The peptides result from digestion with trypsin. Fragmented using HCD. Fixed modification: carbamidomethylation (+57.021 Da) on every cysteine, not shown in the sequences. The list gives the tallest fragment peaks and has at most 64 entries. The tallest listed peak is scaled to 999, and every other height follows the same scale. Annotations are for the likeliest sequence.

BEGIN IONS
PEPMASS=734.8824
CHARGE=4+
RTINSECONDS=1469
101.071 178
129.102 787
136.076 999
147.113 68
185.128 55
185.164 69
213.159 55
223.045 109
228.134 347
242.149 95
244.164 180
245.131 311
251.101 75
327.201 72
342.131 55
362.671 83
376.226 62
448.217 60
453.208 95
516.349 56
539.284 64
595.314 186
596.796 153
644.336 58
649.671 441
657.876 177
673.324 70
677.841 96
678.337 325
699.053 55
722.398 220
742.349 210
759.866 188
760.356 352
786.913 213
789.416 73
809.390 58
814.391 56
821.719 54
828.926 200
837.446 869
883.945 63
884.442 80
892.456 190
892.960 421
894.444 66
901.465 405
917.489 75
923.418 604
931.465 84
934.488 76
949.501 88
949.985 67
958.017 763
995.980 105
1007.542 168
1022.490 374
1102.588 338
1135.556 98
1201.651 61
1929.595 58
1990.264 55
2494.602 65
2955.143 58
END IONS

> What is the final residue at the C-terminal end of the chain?
Lysine, K.

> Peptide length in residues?
Its length is 26 residues.

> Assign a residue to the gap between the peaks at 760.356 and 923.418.
Here the gap is 163.062, a match for tyrosine (Y) with its residue mass of 163.063.

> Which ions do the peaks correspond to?
136.076,immonium Y
837.446,y14²⁺
129.102,y1-H2O
958.017,y16²⁺
923.418,b9
892.960,y15-NH3²⁺
901.465,y15²⁺
1022.490,b10
760.356,b8
1102.588,y9
722.398,y12²⁺
786.913,y13²⁺
742.349,b8-H2O
828.926,y14-NH3²⁺
892.456,y15-H2O²⁺
101.071,immonium Q
657.876,y11²⁺
1007.542,y17²⁺
1135.556,b11
453.208,b9-H2O²⁺
242.149,internal LQ
949.501,y16-NH3²⁺
251.101,internal SY
789.416,y6
673.324,b7
185.164,internal VL-CO
147.113,y1
1201.651,y10
644.336,y5-NH3
213.159,internal VL

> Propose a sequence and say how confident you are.
- KQGGSQSSYVLQTEELVANKQQRETK (99%)

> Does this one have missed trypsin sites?
3 altogether: after K1, K20 and R23.

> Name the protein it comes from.
Semenogelin-1 (SEMG1, P04279), residues 186 to 211.

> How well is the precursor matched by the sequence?
Theoretical m/z = 734.8823, thus error = +0.2 ppm.